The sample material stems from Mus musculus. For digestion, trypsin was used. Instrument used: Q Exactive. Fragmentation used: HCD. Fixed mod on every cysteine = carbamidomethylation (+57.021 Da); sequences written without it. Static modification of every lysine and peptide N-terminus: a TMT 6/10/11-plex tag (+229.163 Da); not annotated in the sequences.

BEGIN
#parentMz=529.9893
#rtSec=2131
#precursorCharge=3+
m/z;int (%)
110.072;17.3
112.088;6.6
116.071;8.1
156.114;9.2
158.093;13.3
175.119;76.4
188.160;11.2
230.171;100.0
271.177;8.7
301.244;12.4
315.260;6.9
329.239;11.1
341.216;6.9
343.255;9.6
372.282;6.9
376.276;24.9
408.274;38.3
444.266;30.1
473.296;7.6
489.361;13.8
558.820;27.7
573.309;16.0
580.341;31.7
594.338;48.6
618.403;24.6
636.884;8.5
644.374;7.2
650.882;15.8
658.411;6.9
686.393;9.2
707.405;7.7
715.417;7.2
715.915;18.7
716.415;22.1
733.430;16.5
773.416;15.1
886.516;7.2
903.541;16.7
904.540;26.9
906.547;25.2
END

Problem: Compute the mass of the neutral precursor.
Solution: Taking the proton mass 1.00728 off the m/z and then multiplying by 3 gives 1586.946 Da.

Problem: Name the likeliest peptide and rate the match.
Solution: LKDEN(deam)GALIR
Assignment confidence: 90%

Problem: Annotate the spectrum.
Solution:
ion	m/z
y1	175.119
y6	644.374
y7	773.416
b1	343.255
b3++	408.274
b6++	558.820
b7++	594.338
b8++	650.882
y1-NH3	158.093
y2-NH3	271.177
a1	315.260
imm R-NH3	112.088
tag ion	230.171

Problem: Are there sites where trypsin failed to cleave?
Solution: Count: 1. Location: after K2.

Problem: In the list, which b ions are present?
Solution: b1, b3, b6, b7 and b8.